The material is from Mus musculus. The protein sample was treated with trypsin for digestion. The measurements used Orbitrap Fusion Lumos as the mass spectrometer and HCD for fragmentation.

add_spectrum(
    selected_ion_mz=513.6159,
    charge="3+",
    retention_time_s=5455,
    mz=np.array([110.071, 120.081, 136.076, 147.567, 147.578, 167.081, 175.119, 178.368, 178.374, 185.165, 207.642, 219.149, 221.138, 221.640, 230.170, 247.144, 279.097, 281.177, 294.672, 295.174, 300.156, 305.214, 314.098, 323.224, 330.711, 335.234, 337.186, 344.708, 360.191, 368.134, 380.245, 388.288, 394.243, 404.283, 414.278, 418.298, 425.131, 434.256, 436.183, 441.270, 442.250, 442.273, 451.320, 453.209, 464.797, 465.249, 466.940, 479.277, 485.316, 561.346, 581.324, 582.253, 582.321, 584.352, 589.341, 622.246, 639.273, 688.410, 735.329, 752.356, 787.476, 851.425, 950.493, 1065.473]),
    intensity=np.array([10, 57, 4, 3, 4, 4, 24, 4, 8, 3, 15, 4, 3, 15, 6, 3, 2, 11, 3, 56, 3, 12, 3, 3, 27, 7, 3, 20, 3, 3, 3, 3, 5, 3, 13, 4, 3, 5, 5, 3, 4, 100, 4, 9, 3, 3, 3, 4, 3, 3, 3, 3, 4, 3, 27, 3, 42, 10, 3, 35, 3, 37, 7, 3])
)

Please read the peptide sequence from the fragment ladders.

Precursor: m/z 513.6159; charge: 3+; neutral mass: 1537.826 Da.

y ions in order from the C-terminus, measured from water plus a proton (19.018):
y1 175.119: +156.101 = R
y3 453.209: +278.090 = a gap (could be D + Y, or F + M, or M + M(+15.99), in either order)
y4 582.253: +129.044 = E
y5 639.273: +57.020 = G
y6 752.356: +113.083 = L/I
y7 851.425: +99.069 = V
y8 950.493: +99.068 = V
Spacing between the final y ion and MH+: 588.34 = a gap (could be F + H, after taking off the terminal +304.21, in either order)

We read the b series from the N-terminus, starting from a proton (1.007):
b1 442.273: +441.266 = H with the terminal +304.21
b2 589.341: +147.068 = F
b3 688.410: +99.069 = V
b4 787.476: +99.066 = V

What the steps support is (+304.21)-HFVVLGE[278.090]R; they leave the rest open. Each L may be isoleucine.

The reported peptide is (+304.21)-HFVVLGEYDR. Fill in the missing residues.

278.090: YD, 278.090 by calculation
Calculated mass 1537.821 Da; observed 1537.826 Da.

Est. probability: 99%
Peaks accounted for:
- 175.119: y1
- 453.209: y3
- 582.253: y4
- 639.273: y5
- 752.356: y6
- 851.425: y7
- 950.493: y8
- 442.273: b1
- 221.640: b1²⁺
- 589.341: b2
- 295.174: b2²⁺
- 688.410: b3
- 344.708: b3²⁺
- 787.476: b4
- 394.243: b4²⁺
- 436.183: y3-NH3
- 622.246: y5-NH3
- 735.329: y6-NH3
- 414.278: a1
- 561.346: a2
- 219.149: int FV-CO
- 247.144: int FV
- 279.097: int YD
- 300.156: int LGE
- 110.071: immonium H
- 120.081: immonium F
- 136.076: immonium Y
- 305.214: intact tag